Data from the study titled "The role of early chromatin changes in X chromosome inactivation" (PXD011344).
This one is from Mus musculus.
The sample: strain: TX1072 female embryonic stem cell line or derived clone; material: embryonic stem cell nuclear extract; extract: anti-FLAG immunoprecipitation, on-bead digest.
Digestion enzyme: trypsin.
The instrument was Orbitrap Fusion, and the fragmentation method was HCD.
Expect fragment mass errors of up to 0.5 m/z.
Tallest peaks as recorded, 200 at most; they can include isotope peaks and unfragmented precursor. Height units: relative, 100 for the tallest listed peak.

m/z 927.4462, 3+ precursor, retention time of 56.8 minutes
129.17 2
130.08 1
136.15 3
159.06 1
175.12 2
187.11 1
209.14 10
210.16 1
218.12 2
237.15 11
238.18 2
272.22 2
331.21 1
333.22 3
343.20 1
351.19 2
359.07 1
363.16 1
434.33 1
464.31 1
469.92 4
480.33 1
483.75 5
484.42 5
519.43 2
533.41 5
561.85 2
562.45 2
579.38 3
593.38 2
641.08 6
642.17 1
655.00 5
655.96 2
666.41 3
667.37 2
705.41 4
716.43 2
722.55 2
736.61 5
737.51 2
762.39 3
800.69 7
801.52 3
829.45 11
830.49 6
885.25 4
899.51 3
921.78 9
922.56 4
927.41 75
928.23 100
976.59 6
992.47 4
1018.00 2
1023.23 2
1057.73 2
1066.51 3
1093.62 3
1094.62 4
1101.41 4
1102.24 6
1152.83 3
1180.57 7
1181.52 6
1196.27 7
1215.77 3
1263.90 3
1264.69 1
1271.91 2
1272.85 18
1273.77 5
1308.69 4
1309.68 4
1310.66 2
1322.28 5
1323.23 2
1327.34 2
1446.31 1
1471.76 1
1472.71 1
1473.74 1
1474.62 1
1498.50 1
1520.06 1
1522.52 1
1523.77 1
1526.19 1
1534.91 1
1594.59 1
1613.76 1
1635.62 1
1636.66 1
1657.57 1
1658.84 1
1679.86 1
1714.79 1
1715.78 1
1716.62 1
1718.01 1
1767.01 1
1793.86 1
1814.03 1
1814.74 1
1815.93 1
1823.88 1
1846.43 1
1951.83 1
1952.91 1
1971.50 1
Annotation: 175.12 y1, 666.41 y6, 992.47 y8, 1093.62 y9, 1180.57 y10, 1309.68 y11, 1472.71 y12, 1658.84 y13, 1715.78 y14, 1101.41 y18^2, 1215.77 y20^2, 1272.85 y21^2, 1322.28 y22^2, 237.15 b2, 351.19 b3, 464.31 b4, 579.38 b5, 716.43 b6, 483.75 b8^2, 533.41 b9^2, 561.85 b10^2, 1308.69 b11, 655.00 b11^2, 1471.76 b12, 736.61 b12^2, 800.69 b13^2, 333.22 b3-H2O, 209.14 a2, 1094.62 a10, 829.45 y7 or b7, 921.78 parent-H2O^3, 136.15 imm Y, 159.06 imm W, 1310.66 y11 iso1, 1473.74 y12 iso1, 1716.62 y14 iso1
Candidate peptides:
- HVNIDHLHVGWYQ(+0.98)STYYGSFVTR (75%)
- another sequence or form (25%)